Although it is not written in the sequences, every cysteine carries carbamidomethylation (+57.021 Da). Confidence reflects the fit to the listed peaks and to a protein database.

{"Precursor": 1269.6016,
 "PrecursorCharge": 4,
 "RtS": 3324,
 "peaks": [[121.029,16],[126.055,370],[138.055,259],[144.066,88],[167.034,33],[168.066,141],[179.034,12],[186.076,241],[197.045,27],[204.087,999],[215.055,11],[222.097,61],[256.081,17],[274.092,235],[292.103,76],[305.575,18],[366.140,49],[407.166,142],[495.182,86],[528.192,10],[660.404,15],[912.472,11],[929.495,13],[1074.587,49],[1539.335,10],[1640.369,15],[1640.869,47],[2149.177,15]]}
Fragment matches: none made
Leading candidate: unassigned

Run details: The sample derives from Mus musculus. Protein digestion was performed with trypsin. Ions fragmented via HCD.